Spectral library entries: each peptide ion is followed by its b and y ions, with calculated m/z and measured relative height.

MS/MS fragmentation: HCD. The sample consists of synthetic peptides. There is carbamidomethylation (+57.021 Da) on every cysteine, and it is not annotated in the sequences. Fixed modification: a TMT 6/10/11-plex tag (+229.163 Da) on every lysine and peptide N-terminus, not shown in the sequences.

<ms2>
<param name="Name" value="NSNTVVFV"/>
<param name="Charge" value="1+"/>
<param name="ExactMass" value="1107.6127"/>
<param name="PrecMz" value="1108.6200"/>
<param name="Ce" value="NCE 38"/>
<m_z>646.336 745.404 545.288 344.213 844.473 431.245 991.541 265.155</m_z>
<i>100 66 55 31 25 20 4 2</i>
<label>"b4" "b5" "b3" "b1" "b6" "b2" "b7" "y2"</label>
</ms2>

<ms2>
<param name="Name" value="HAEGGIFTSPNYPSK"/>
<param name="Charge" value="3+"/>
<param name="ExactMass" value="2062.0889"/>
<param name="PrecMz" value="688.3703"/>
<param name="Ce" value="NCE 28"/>
<m_z>560.361 467.763 934.520 794.436 280.684 397.722 723.424 941.504 463.308 1129.584 376.276 681.352 471.256 752.375 670.843 1042.552 362.216 837.467 341.180 1021.552 511.279 567.309 521.780 565.296 367.229 438.266 1340.680</m_z>
<i>100 31 26 21 16 15 14 14 13 13 11 11 10 10 8 8 6 6 5 5 4 4 3 3 2 2 2</i>
<label>"y3" "y6^2+" "y6" "b6" "y3^2+" "b6^2+" "y4" "b7" "y2" "b9" "y1" "b5" "b7^2+" "b12^2+" "b11^2+" "b8" "y4^2+" "y5" "b5^2+" "y7" "y7^2+" "b3" "b8^2+" "b9^2+" "b1" "b2" "b11"</label>
</ms2>

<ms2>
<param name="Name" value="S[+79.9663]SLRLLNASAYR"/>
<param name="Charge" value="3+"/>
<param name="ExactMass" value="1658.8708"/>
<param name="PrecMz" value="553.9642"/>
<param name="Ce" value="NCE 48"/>
<m_z>175.119 681.331 496.251 567.289 794.416 338.182 377.197 409.219 907.500 547.302 397.169 433.739 484.201 632.362 490.281 532.304 588.846</m_z>
<i>100 33 16 16 13 12 12 12 9 6 5 2 2 2 1 1 1</i>
<label>"y1" "y6" "y4" "y5" "y7" "y2" "b4^2+" "y3" "y8" "b7^2+" "b1" "b5^2+" "b2" "y11^2+" "b6^2+" "y9^2+" "y10^2+"</label>
</ms2>

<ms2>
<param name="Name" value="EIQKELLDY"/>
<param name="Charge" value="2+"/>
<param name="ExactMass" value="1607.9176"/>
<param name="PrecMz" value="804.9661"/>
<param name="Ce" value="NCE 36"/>
<m_z>543.832 600.374 714.429 359.213 656.916 472.297 479.310 1250.719 1009.577 1137.635 1086.656 297.108 1199.740 182.081</m_z>
<i>100 83 83 45 30 23 17 8 7 6 4 3 3 2</i>
<label>"b5^2+" "b6^2+" "b8^2+" "b1" "b7^2+" "b2" "b4^2+" "y8" "y6" "y7" "b5" "y2" "b6" "y1"</label>
</ms2>

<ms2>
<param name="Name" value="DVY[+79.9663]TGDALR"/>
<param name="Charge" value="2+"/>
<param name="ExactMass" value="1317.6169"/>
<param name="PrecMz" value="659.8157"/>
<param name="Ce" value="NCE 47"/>
<m_z>175.119 345.197 359.240 444.266 960.391 687.295 288.203 531.289 974.434 632.336 474.267 845.364 788.343 1031.428</m_z>
<i>100 78 78 39 23 18 10 6 6 5 4 4 3 3</i>
<label>"y1" "b1" "y3" "b2" "b6" "b3" "y2" "y5" "y8" "y6" "y4" "b5" "b4" "b7"</label>
</ms2>

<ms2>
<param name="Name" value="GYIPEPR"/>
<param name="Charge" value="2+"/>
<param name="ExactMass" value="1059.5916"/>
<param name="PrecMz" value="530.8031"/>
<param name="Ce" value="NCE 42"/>
<m_z>272.172 450.255 563.339 175.119 287.192 789.434 498.267 660.392 611.351</m_z>
<i>100 49 41 33 12 9 6 2 1</i>
<label>"y2" "b2" "b3" "y1" "b1" "b5" "y4" "b4" "y5"</label>
</ms2>

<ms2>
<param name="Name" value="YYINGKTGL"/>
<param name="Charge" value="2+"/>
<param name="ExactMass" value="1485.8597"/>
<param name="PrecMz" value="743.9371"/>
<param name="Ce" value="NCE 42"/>
<m_z>393.234 556.297 818.493 669.381 704.450 783.424 931.577 599.355 1094.641 647.429 840.445</m_z>
<i>100 78 36 34 26 24 14 12 12 10 8</i>
<label>"b1" "b2" "y6" "b3" "y5" "b4" "y7" "b6^2+" "y8" "y4" "b5"</label>
</ms2>

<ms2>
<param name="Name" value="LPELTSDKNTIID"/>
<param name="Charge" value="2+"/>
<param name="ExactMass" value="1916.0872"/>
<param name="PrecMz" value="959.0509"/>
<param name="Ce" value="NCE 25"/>
<m_z>892.532 343.254 835.990 1574.848 787.927 932.561 985.540</m_z>
<i>100 80 60 40 20 20 20</i>
<label>"b12^2+" "b1" "b11^2+" "y12" "y12^2+" "y6" "b7"</label>
</ms2>